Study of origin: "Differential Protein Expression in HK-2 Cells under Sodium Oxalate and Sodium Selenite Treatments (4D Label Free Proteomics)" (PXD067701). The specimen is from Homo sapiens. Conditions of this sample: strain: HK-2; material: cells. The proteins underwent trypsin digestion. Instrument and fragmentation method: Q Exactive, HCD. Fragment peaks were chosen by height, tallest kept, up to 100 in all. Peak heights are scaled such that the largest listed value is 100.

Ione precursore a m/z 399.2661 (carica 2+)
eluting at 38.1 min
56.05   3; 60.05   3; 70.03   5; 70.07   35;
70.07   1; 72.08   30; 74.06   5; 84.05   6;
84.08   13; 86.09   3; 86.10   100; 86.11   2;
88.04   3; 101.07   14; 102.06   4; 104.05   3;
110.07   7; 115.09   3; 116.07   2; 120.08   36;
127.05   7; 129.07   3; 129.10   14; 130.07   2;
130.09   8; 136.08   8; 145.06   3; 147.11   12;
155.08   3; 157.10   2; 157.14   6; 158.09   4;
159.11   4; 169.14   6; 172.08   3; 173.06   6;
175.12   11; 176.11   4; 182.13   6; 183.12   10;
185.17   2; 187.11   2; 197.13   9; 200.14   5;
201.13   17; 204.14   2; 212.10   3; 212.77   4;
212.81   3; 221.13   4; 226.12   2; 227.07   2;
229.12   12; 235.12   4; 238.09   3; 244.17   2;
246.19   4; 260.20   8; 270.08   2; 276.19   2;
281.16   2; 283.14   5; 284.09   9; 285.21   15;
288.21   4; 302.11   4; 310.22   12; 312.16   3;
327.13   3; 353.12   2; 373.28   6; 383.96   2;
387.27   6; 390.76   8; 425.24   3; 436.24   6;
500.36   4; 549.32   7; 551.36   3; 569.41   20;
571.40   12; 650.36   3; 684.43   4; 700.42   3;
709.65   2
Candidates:
1. IDPVLLK (very likely)
PTMs: none | Molecular formula: C38H68N8O10 | Explained intensity: 49% | Bonds covered: 5 of 6 | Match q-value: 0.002 | Source protein: Remodeling and spacing factor 1 (RSF1, Q96T23) | Location: 209-215 | Cleavage: one end was not made by the enzyme
Assignments: 147.11: y1 | 260.20: y2 | 373.28: y3 | 569.41: y5 | 285.21: y5 2+ | 684.43: y6 | 229.12: b2 | 425.24: b4 | 129.10: y1-H2O | 130.09: y1-NH3 | 201.13: a2 | 310.22: int. PVL | 312.16: int. DPV | 70.07: Imm-P | 72.08: Imm-V | 84.08: Imm-K-NH3 | 86.10: Imm-L/I | 88.04: Imm-D